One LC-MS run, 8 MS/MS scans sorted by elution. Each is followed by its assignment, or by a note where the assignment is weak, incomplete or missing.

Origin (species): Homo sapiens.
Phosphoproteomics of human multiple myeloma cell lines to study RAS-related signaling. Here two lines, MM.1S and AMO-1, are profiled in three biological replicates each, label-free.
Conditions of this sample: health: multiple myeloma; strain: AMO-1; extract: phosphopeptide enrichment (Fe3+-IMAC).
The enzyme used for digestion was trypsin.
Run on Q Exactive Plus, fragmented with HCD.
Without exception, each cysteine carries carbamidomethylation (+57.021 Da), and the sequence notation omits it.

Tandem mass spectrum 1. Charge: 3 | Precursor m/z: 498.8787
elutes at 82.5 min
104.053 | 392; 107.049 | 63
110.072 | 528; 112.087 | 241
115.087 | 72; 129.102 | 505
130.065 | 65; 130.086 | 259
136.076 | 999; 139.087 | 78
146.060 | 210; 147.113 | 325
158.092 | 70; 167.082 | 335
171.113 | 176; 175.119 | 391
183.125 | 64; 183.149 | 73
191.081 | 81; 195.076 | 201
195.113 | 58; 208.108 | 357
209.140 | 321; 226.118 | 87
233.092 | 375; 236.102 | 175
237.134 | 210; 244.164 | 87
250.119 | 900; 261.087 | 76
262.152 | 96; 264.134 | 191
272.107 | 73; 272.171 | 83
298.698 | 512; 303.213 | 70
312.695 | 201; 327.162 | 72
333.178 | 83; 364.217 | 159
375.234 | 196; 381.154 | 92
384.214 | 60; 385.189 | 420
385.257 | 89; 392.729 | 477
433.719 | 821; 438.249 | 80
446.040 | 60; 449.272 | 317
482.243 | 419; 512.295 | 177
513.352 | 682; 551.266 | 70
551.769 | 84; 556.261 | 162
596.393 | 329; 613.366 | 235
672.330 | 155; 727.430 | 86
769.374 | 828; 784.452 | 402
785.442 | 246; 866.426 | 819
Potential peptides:
  NYSS[Phospho]PPPCHLSR	0.65
  NYS[Phospho]SPPPCHLSR	0.30
Too few site-determining ions to place the modification firmly.
Peak identities (top candidate):
104.053 | 392 ?; 107.049 | 63 ?
110.072 | 528 immonium H; 112.087 | 241 immonium R-NH3
115.087 | 72 ?; 129.102 | 505 ?
130.065 | 65 ?; 130.086 | 259 ?
136.076 | 999 immonium Y; 139.087 | 78 ?
146.060 | 210 ?; 147.113 | 325 ?
158.092 | 70 y(1)-NH3; 167.082 | 335 ?
171.113 | 176 ?; 175.119 | 391 y(1)
183.125 | 64 ?; 183.149 | 73 ?
191.081 | 81 ?; 195.076 | 201 ?
195.113 | 58 internal-PP; 208.108 | 357 ?
209.140 | 321 ?; 226.118 | 87 ?
233.092 | 375 ?; 236.102 | 175 ?
237.134 | 210 ?; 244.164 | 87 ?
250.119 | 900 a(2); 261.087 | 76 b(2)-NH3
262.152 | 96 y(2); 264.134 | 191 ?
272.107 | 73 ?; 272.171 | 83 ?
298.698 | 512 ?; 303.213 | 70 ?
312.695 | 201 ?; 327.162 | 72 ?
333.178 | 83 ?; 364.217 | 159 ?
375.234 | 196 y(3); 381.154 | 92 ?
384.214 | 60 ?; 385.189 | 420 y(6)++
385.257 | 89 ?; 392.729 | 477 ?
433.719 | 821 y(7)++; 438.249 | 80 ?
446.040 | 60 ?; 449.272 | 317 ?
482.243 | 419 y(8)++; 512.295 | 177 y(4)
513.352 | 682 ?; 551.266 | 70 ?
551.769 | 84 ?; 556.261 | 162 ?
596.393 | 329 ?; 613.366 | 235 ?
672.330 | 155 y(5); 727.430 | 86 ?
769.374 | 828 y(6); 784.452 | 402 ?
785.442 | 246 ?; 866.426 | 819 y(7)

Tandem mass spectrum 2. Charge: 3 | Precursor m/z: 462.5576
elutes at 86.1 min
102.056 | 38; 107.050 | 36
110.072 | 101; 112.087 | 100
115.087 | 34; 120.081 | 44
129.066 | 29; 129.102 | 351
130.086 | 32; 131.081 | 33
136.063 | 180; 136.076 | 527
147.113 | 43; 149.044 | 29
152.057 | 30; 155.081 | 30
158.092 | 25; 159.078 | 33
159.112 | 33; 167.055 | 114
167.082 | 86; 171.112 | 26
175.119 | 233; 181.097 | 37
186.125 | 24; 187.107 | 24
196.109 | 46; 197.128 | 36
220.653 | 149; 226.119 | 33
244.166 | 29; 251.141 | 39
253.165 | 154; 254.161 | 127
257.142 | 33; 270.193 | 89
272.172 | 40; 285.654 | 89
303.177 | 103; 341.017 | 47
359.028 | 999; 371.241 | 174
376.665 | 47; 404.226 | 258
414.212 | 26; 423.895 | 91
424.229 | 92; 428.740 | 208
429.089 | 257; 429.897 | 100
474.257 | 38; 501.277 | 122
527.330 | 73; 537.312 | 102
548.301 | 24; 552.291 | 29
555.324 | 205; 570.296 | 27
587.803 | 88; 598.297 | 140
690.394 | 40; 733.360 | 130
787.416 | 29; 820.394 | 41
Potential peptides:
  IRTPSYS[Phospho]PTQR	0.99
Peak identities:
102.056 | 38 ?; 107.050 | 36 ?
110.072 | 101 ?; 112.087 | 100 immonium R-NH3
115.087 | 34 ?; 120.081 | 44 ?
129.066 | 29 ?; 129.102 | 351 ?
130.086 | 32 ?; 131.081 | 33 ?
136.063 | 180 ?; 136.076 | 527 immonium Y
147.113 | 43 ?; 149.044 | 29 ?
152.057 | 30 ?; 155.081 | 30 ?
158.092 | 25 y(1)-NH3; 159.078 | 33 ?
159.112 | 33 ?; 167.055 | 114 ?
167.082 | 86 ?; 171.112 | 26 ?
175.119 | 233 y(1); 181.097 | 37 ?
186.125 | 24 b(3)++; 187.107 | 24 ?
196.109 | 46 ?; 197.128 | 36 ?
220.653 | 149 ?; 226.119 | 33 ?
244.166 | 29 ?; 251.141 | 39 y(4)++
253.165 | 154 b(2)-NH3; 254.161 | 127 ?
257.142 | 33 ?; 270.193 | 89 b(2)
272.172 | 40 ?; 285.654 | 89 y(5)-H3PO4++
303.177 | 103 y(2); 341.017 | 47 ?
359.028 | 999 ?; 371.241 | 174 b(3)
376.665 | 47 ?; 404.226 | 258 y(3)
414.212 | 26 ?; 423.895 | 91 ?
424.229 | 92 ?; 428.740 | 208 ?
429.089 | 257 ?; 429.897 | 100 parent-H3PO4+++
474.257 | 38 ?; 501.277 | 122 y(4)
527.330 | 73 a(5); 537.312 | 102 b(5)-H2O
548.301 | 24 ?; 552.291 | 29 ?
555.324 | 205 b(5); 570.296 | 27 y(5)-H3PO4
587.803 | 88 y(10)-H3PO4++; 598.297 | 140 ?
690.394 | 40 ?; 733.360 | 130 y(6)-H3PO4
787.416 | 29 b(7)-H3PO4; 820.394 | 41 y(7)-H3PO4

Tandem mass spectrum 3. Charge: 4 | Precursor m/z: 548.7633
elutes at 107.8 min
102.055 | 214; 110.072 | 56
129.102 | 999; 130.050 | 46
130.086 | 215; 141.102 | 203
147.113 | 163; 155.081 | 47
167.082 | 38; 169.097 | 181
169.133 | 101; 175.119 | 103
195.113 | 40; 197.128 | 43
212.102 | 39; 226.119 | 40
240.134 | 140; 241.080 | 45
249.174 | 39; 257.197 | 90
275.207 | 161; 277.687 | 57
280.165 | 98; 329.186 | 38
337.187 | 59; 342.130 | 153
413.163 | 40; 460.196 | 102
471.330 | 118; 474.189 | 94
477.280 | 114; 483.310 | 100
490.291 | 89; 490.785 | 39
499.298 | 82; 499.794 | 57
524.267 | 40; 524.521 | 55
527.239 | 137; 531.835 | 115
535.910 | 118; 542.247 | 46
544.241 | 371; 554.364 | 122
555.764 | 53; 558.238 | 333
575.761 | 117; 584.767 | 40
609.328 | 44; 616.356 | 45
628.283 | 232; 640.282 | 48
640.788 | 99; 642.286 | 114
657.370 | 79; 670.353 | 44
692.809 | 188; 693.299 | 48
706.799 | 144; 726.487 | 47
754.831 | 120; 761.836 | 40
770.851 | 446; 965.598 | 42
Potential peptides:
  S[Phospho]ETAPAAPAAPAPAEKT[Phospho]PVKK	0.55
  SET[Phospho]APAAPAAPAPAEKT[Phospho]PVKK	0.35
Too few site-determining ions to place the modification firmly.
Peak identities (top candidate):
102.055 | 214 immonium E; 110.072 | 56 ?
129.102 | 999 y(1)-H2O; 130.050 | 46 ?
130.086 | 215 y(1)-NH3; 141.102 | 203 ?
147.113 | 163 y(1); 155.081 | 47 ?
167.082 | 38 ?; 169.097 | 181 ?
169.133 | 101 ?; 175.119 | 103 ?
195.113 | 40 ?; 197.128 | 43 ?
212.102 | 39 ?; 226.119 | 40 ?
240.134 | 140 ?; 241.080 | 45 ?
249.174 | 39 ?; 257.197 | 90 y(2)-H2O
275.207 | 161 y(2); 277.687 | 57 y(5)-H3PO4++
280.165 | 98 ?; 329.186 | 38 ?
337.187 | 59 ?; 342.130 | 153 ?
413.163 | 40 ?; 460.196 | 102 ?
471.330 | 118 y(4); 474.189 | 94 ?
477.280 | 114 ?; 483.310 | 100 ?
490.291 | 89 y(9)-H3PO4++; 490.785 | 39 ?
499.298 | 82 ?; 499.794 | 57 ?
524.267 | 40 parent-H3PO4++++; 524.521 | 55 parent-H3PO4++++ M+1
527.239 | 137 ?; 531.835 | 115 ?
535.910 | 118 ?; 542.247 | 46 ?
544.241 | 371 ?; 554.364 | 122 y(5)-H3PO4
555.764 | 53 ?; 558.238 | 333 ?
575.761 | 117 ?; 584.767 | 40 ?
609.328 | 44 ?; 616.356 | 45 ?
628.283 | 232 ?; 640.282 | 48 ?
640.788 | 99 ?; 642.286 | 114 ?
657.370 | 79 ?; 670.353 | 44 ?
692.809 | 188 ?; 693.299 | 48 ?
706.799 | 144 ?; 726.487 | 47 ?
754.831 | 120 ?; 761.836 | 40 b(16)-H2O++
770.851 | 446 b(16)++; 965.598 | 42 ?

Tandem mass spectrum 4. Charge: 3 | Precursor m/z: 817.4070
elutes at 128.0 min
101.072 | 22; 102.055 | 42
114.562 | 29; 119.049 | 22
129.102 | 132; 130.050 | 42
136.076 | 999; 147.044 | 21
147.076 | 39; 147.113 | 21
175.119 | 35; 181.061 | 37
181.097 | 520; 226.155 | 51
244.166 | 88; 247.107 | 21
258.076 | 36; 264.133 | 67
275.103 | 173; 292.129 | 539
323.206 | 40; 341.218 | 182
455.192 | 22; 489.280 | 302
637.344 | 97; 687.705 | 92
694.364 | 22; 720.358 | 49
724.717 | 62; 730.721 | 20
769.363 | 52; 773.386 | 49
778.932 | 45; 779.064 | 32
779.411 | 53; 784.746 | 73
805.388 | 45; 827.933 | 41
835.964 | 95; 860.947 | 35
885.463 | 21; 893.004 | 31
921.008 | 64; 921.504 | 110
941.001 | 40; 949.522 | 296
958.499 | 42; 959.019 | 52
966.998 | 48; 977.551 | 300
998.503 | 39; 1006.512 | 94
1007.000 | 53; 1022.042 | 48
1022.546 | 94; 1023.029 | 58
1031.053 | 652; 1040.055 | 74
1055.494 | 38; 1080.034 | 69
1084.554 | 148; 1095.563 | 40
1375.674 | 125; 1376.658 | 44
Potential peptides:
  YQYGGLNSGRPVT[Phospho]PPRTANPPK	0.65
  YQYGGLNS[Phospho]GRPVTPPRTANPPK	0.25
Too few site-determining ions to place the modification firmly.
Peak identities (top candidate):
101.072 | 22 immonium Q; 102.055 | 42 ?
114.562 | 29 ?; 119.049 | 22 ?
129.102 | 132 y(1)-H2O; 130.050 | 42 ?
136.076 | 999 immonium Y; 147.044 | 21 ?
147.076 | 39 ?; 147.113 | 21 y(1)
175.119 | 35 ?; 181.061 | 37 ?
181.097 | 520 ?; 226.155 | 51 y(2)-H2O
244.166 | 88 y(2); 247.107 | 21 ?
258.076 | 36 ?; 264.133 | 67 a(2)
275.103 | 173 b(2)-NH3; 292.129 | 539 b(2)
323.206 | 40 y(3)-H2O; 341.218 | 182 y(3)
455.192 | 22 b(3); 489.280 | 302 y(9)++
637.344 | 97 internal-PPRTAN; 687.705 | 92 ?
694.364 | 22 ?; 720.358 | 49 y(20)+++
724.717 | 62 ?; 730.721 | 20 ?
769.363 | 52 ?; 773.386 | 49 ?
778.932 | 45 y(15)-H3PO4++; 779.064 | 32 ?
779.411 | 53 ?; 784.746 | 73 parent-H3PO4+++
805.388 | 45 ?; 827.933 | 41 ?
835.964 | 95 y(16)-H3PO4++; 860.947 | 35 ?
885.463 | 21 ?; 893.004 | 31 ?
921.008 | 64 y(18)-H3PO4++; 921.504 | 110 y(18)-H3PO4++ M+1
941.001 | 40 ?; 949.522 | 296 y(19)-H3PO4++
958.499 | 42 ?; 959.019 | 52 ?
966.998 | 48 ?; 977.551 | 300 y(9)
998.503 | 39 y(19)++; 1006.512 | 94 b(19)-H3PO4++
1007.000 | 53 ?; 1022.042 | 48 ?
1022.546 | 94 ?; 1023.029 | 58 ?
1031.053 | 652 y(20)-H3PO4++; 1040.055 | 74 ?
1055.494 | 38 b(19)++; 1080.034 | 69 y(20)++
1084.554 | 148 ?; 1095.563 | 40 ?
1375.674 | 125 b(13)-H3PO4; 1376.658 | 44 ?

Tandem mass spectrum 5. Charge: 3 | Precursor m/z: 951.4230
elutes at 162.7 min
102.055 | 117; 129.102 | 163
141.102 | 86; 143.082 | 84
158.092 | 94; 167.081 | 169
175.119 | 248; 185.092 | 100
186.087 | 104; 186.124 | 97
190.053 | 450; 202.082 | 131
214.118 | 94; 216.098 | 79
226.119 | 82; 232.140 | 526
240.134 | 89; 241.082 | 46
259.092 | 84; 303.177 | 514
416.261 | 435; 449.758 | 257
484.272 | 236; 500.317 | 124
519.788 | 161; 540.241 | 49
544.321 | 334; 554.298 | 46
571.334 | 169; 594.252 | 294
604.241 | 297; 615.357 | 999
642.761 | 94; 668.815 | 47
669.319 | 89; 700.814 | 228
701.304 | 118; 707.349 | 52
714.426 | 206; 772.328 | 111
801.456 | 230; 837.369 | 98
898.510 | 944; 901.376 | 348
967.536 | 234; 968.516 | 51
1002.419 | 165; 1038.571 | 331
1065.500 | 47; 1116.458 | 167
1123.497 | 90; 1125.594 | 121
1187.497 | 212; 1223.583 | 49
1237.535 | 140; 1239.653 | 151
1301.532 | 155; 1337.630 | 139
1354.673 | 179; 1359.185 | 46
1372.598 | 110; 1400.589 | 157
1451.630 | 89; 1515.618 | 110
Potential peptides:
  [Acetyl]-M[Oxidation]EERPAETNANVDNSAS[Phospho]PSVAQLAGR	0.99
Peak identities:
102.055 | 117 immonium E; 129.102 | 163 ?
141.102 | 86 ?; 143.082 | 84 ?
158.092 | 94 y(1)-NH3; 167.081 | 169 internal-PS-H2O
175.119 | 248 y(1); 185.092 | 100 internal-PS
186.087 | 104 internal-NA; 186.124 | 97 internal-NV-CO
190.053 | 450 b(1); 202.082 | 131 internal-NS
214.118 | 94 internal-NV; 216.098 | 79 internal-TN
226.119 | 82 ?; 232.140 | 526 y(2)
240.134 | 89 ?; 241.082 | 46 internal-EE-H2O
259.092 | 84 internal-EE; 303.177 | 514 y(3)
416.261 | 435 y(4); 449.758 | 257 y(9)++
484.272 | 236 y(10)-H3PO4++; 500.317 | 124 ?
519.788 | 161 y(11)-H3PO4++; 540.241 | 49 b(4)-CH4SO
544.321 | 334 y(5); 554.298 | 46 ?
571.334 | 169 ?; 594.252 | 294 b(10)++
604.241 | 297 b(4); 615.357 | 999 y(6)
642.761 | 94 b(11)-NH3++; 668.815 | 47 ?
669.319 | 89 y(13)++; 700.814 | 228 b(12)++
701.304 | 118 ?; 707.349 | 52 ?
714.426 | 206 y(7); 772.328 | 111 b(6)
801.456 | 230 y(8); 837.369 | 98 b(7)-CH4SO
898.510 | 944 y(9); 901.376 | 348 b(7)
967.536 | 234 y(10)-H3PO4; 968.516 | 51 ?
1002.419 | 165 b(8); 1038.571 | 331 y(11)-H3PO4
1065.500 | 47 y(10); 1116.458 | 167 b(9)
1123.497 | 90 b(10)-CH4SO; 1125.594 | 121 y(12)-H3PO4
1187.497 | 212 b(10); 1223.583 | 49 y(12)
1237.535 | 140 ?; 1239.653 | 151 y(13)-H3PO4
1301.532 | 155 b(11); 1337.630 | 139 y(13)
1354.673 | 179 y(14)-H3PO4; 1359.185 | 46 ?
1372.598 | 110 ?; 1400.589 | 157 ?
1451.630 | 89 b(13)-CH4SO; 1515.618 | 110 ?

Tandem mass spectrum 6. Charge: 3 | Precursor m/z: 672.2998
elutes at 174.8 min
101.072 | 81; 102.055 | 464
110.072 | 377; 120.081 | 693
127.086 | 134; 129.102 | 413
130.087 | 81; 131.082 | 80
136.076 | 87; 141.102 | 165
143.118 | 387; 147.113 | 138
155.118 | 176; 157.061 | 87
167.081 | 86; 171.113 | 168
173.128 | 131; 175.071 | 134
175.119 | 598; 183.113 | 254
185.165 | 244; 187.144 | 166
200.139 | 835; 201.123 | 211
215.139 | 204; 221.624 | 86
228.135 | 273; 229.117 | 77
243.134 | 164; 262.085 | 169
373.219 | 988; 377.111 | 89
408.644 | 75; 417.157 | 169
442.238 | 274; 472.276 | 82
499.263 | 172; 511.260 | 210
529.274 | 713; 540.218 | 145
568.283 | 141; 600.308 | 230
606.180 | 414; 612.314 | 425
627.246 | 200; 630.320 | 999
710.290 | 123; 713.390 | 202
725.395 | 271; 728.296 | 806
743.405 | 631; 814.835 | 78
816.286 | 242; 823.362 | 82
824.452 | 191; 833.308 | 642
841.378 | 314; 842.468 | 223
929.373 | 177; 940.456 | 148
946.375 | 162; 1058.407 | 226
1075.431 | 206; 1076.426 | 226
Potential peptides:
  NINM[Oxidation]DNDLEVLTSS[Phospho]PTR	0.99
Peak identities:
101.072 | 81 ?; 102.055 | 464 immonium E
110.072 | 377 ?; 120.081 | 693 ?
127.086 | 134 ?; 129.102 | 413 ?
130.087 | 81 ?; 131.082 | 80 ?
136.076 | 87 ?; 141.102 | 165 ?
143.118 | 387 ?; 147.113 | 138 ?
155.118 | 176 ?; 157.061 | 87 ?
167.081 | 86 ?; 171.113 | 168 ?
173.128 | 131 ?; 175.071 | 134 ?
175.119 | 598 y(1); 183.113 | 254 ?
185.165 | 244 ?; 187.144 | 166 internal-LT-CO
200.139 | 835 a(2); 201.123 | 211 internal-DL-CO
215.139 | 204 internal-LT; 221.624 | 86 y(4)-H3PO4++
228.135 | 273 b(2); 229.117 | 77 internal-DL
243.134 | 164 internal-LE; 262.085 | 169 internal-NM[Oxidation]
373.219 | 988 y(3); 377.111 | 89 internal-NM[Oxidation]D
408.644 | 75 ?; 417.157 | 169 ?
442.238 | 274 y(4)-H3PO4; 472.276 | 82 ?
499.263 | 172 ?; 511.260 | 210 ?
529.274 | 713 y(5)-H3PO4; 540.218 | 145 y(4)
568.283 | 141 ?; 600.308 | 230 y(11)-H3PO4++
606.180 | 414 ?; 612.314 | 425 ?
627.246 | 200 y(5); 630.320 | 999 y(6)-H3PO4
710.290 | 123 y(6)-H2O; 713.390 | 202 ?
725.395 | 271 ?; 728.296 | 806 y(6)
743.405 | 631 y(7)-H3PO4; 814.835 | 78 ?
816.286 | 242 b(7)-NH3; 823.362 | 82 y(7)-H2O
824.452 | 191 ?; 833.308 | 642 b(7)
841.378 | 314 y(7); 842.468 | 223 y(8)-H3PO4
929.373 | 177 b(8)-NH3; 940.456 | 148 y(8)
946.375 | 162 b(8); 1058.407 | 226 b(9)-NH3
1075.431 | 206 b(9); 1076.426 | 226 b(9) M+1

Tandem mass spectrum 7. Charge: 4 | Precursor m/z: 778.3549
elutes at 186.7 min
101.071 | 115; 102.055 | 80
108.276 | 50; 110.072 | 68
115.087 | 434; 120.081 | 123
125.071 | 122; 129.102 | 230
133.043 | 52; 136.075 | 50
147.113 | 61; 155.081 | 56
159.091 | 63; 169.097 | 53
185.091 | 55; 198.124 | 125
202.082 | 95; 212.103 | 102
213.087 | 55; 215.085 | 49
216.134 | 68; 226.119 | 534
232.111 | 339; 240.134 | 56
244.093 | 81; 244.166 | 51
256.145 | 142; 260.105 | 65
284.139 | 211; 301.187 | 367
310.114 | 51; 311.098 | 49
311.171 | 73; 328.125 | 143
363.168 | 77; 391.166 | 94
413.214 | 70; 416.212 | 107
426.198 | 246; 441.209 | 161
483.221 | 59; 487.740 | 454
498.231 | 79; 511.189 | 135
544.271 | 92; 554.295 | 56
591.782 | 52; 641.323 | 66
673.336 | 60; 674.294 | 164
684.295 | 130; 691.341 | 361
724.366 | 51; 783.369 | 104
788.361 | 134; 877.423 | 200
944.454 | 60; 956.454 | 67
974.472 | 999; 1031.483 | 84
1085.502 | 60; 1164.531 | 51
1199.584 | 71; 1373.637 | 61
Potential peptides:
  SNS[Phospho]GLGGEVSGVM[Oxidation]SKPNVDPQPWFQDGPK	0.75
  S[Phospho]NSGLGGEVSGVM[Oxidation]SKPNVDPQPWFQDGPK	0.20
Too few site-determining ions to place the modification firmly.
Peak identities (top candidate):
101.071 | 115 immonium Q; 102.055 | 80 immonium E
108.276 | 50 ?; 110.072 | 68 ?
115.087 | 434 ?; 120.081 | 123 immonium F
125.071 | 122 ?; 129.102 | 230 y(1)-H2O
133.043 | 52 ?; 136.075 | 50 ?
147.113 | 61 y(1); 155.081 | 56 internal-GP
159.091 | 63 immonium W; 169.097 | 53 ?
185.091 | 55 internal-DP-CO; 198.124 | 125 internal-PQ-CO
202.082 | 95 b(2); 212.103 | 102 internal-PN
213.087 | 55 internal-DP; 215.085 | 49 ?
216.134 | 68 internal-SK; 226.119 | 534 internal-PQ
232.111 | 339 ?; 240.134 | 56 ?
244.093 | 81 internal-QD; 244.166 | 51 y(2)
256.145 | 142 internal-PW-CO; 260.105 | 65 ?
284.139 | 211 internal-PW; 301.187 | 367 y(3)
310.114 | 51 ?; 311.098 | 49 ?
311.171 | 73 internal-PNV; 328.125 | 143 b(4)-H3PO4
363.168 | 77 internal-M[Oxidation]SK; 391.166 | 94 internal-SGVM[Oxidation]
413.214 | 70 ?; 416.212 | 107 y(4)
426.198 | 246 internal-PNVD; 441.209 | 161 b(5)-H3PO4
483.221 | 59 ?; 487.740 | 454 y(8)++
498.231 | 79 b(6)-H3PO4; 511.189 | 135 ?
544.271 | 92 y(5); 554.295 | 56 ?
591.782 | 52 y(10)-NH3++; 641.323 | 66 ?
673.336 | 60 y(6)-H2O; 674.294 | 164 internal-PWFQD
684.295 | 130 b(8)-H3PO4; 691.341 | 361 y(6)
724.366 | 51 ?; 783.369 | 104 b(9)-H3PO4
788.361 | 134 ?; 877.423 | 200 y(7)
944.454 | 60 ?; 956.454 | 67 y(8)-H2O
974.472 | 999 y(8); 1031.483 | 84 ?
1085.502 | 60 y(9)-NH3; 1164.531 | 51 ?
1199.584 | 71 y(10); 1373.637 | 61 ?

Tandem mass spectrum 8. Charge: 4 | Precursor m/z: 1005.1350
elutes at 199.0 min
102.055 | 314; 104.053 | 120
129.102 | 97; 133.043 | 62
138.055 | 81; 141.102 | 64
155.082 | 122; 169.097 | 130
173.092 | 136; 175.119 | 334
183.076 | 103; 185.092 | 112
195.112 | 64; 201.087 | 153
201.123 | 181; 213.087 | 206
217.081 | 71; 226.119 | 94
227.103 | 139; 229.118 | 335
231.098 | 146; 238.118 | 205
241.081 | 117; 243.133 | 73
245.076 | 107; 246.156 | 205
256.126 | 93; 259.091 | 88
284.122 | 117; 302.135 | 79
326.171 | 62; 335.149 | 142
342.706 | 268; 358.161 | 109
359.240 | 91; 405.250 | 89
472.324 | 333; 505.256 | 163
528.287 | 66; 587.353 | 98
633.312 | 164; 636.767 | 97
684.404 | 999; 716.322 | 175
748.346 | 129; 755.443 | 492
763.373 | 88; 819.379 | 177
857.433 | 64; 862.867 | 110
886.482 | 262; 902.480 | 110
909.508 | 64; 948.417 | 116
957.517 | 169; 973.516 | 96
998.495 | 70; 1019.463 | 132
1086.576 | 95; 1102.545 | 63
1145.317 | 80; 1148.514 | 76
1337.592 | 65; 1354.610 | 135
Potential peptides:
  IDEPST[Phospho]PYHS[Phospho]M[Oxidation]MGDDEDACSDTEATEAMAPDILAR	0.15
  IDEPS[Phospho]T[Phospho]PYHSM[Oxidation]MGDDEDACSDTEATEAMAPDILAR	0.15
  IDEPS[Phospho]T[Phospho]PYHSMM[Oxidation]GDDEDACSDTEATEAMAPDILAR	0.10
  IDEPST[Phospho]PYHSM[Oxidation]MGDDEDACS[Phospho]DTEATEAMAPDILAR	0.05
Too few site-determining ions to place the modification firmly.
Peak identities (top candidate):
102.055 | 314 immonium E; 104.053 | 120 immonium M
129.102 | 97 ?; 133.043 | 62 immonium C(cam)
138.055 | 81 ?; 141.102 | 64 internal-AP-CO
155.082 | 122 internal-AT-H2O; 169.097 | 130 internal-AP
173.092 | 136 internal-AT; 175.119 | 334 y(1)
183.076 | 103 internal-EA-H2O; 185.092 | 112 internal-PS
195.112 | 64 ?; 201.087 | 153 internal-EA
201.123 | 181 a(2); 213.087 | 206 internal-PD
217.081 | 71 internal-DT; 226.119 | 94 ?
227.103 | 139 internal-EP; 229.118 | 335 b(2)
231.098 | 146 internal-TE; 238.118 | 205 ?
241.081 | 117 ?; 243.133 | 73 ?
245.076 | 107 internal-DE; 246.156 | 205 y(2)
256.126 | 93 ?; 259.091 | 88 ?
284.122 | 117 internal-APD; 302.135 | 79 internal-TEA
326.171 | 62 internal-PDI; 335.149 | 142 ?
342.706 | 268 y(6)++; 358.161 | 109 b(3)
359.240 | 91 y(3); 405.250 | 89 ?
472.324 | 333 y(4); 505.256 | 163 ?
528.287 | 66 ?; 587.353 | 98 y(5)
633.312 | 164 ?; 636.767 | 97 ?
684.404 | 999 y(6); 716.322 | 175 ?
748.346 | 129 ?; 755.443 | 492 y(7)
763.373 | 88 ?; 819.379 | 177 ?
857.433 | 64 ?; 862.867 | 110 ?
886.482 | 262 y(8); 902.480 | 110 ?
909.508 | 64 ?; 948.417 | 116 ?
957.517 | 169 y(9); 973.516 | 96 ?
998.495 | 70 ?; 1019.463 | 132 ?
1086.576 | 95 ?; 1102.545 | 63 ?
1145.317 | 80 ?; 1148.514 | 76 ?
1337.592 | 65 ?; 1354.610 | 135 ?